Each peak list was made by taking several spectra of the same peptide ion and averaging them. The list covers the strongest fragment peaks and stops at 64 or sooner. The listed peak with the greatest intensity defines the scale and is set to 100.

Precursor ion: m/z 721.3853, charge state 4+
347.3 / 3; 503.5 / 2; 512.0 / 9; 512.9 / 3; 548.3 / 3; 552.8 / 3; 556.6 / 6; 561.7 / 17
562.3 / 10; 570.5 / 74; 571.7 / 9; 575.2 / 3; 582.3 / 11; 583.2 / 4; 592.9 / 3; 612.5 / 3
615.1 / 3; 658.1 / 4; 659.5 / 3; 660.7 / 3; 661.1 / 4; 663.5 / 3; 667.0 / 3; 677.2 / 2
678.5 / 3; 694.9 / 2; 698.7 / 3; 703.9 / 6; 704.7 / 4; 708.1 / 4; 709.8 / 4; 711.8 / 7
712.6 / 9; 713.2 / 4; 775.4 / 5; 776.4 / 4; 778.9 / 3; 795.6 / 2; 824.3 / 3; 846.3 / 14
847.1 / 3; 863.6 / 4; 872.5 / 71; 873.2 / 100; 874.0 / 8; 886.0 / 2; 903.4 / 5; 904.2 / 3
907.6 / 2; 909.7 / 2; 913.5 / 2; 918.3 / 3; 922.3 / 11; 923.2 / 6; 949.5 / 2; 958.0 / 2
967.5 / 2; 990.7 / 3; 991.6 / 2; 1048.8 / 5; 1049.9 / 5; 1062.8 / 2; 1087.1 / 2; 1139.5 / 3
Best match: C[+57.0215]GSKDNIKHVPGGGSVQIVYKPVDLSK
Estimated confidence: very high, 99%
Formula: C126H208N36O39S | Backbone bonds with an ion: 9 of 26 | Protein: Microtubule-associated protein tau (MAPT, P10636) | Position in protein: 608-634
Identified fragments: 347.3 y3 | 949.5 y8 | 1048.8 y9 | 795.6 y15^2+ | 872.5 y17^2+ | 582.3 y17^3+ | 922.3 y18^2+ | 990.7 y19^2+ | 548.3 b5 | 775.4 b7 | 903.4 b8 | 570.5 b10^2+ | 846.3 b24^3+ | 512.0 y14^3+ or b9-H2O^2+ | 561.7 y5 or b10-H2O^2+

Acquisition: Organism(s): Homo sapiens. Frag. method: CID. Fragment masses are of low resolution, good to about 0.5 m/z.